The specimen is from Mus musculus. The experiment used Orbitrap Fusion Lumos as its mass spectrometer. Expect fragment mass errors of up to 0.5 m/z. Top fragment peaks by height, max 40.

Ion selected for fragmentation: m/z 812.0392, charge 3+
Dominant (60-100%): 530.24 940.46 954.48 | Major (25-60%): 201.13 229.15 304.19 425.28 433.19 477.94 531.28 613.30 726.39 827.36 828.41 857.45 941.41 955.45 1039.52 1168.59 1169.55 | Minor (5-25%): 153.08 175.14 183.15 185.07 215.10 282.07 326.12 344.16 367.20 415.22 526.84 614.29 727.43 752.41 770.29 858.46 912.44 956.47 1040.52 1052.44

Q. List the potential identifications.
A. {"[Ammonia-loss]-QYGTISHGIVEVDPMLT[Phospho]PEER": "99%"}

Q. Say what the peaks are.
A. 153.08 = y2^2; 175.14 = y1; 304.19 = y2; 415.22 = b4-18 or y3-18; 433.19 = y3 or b4; 477.94 = y8-98^2; 526.84 = y8^2; 530.24 = y4; 531.28 = y4 isotope; 613.30 = y5-98; 614.29 = y5-98 isotope; 726.39 = y6-98; 727.43 = y6-98 isotope; 752.41 = b7-18; 770.29 = b7; 827.36 = b8; 828.41 = b8 isotope; 857.45 = y7-98; 858.46 = y7-98 isotope; 912.44 = a9; 940.46 = b9; 941.41 = b9 isotope; 954.48 = y8-98; 955.45 = y7; 956.47 = y7 isotope; 1039.52 = b10; 1040.52 = b10 isotope; 1052.44 = y8; 1168.59 = b11; 1169.55 = b11 isotope

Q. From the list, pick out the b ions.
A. b7, b8, b9, b10 and b11.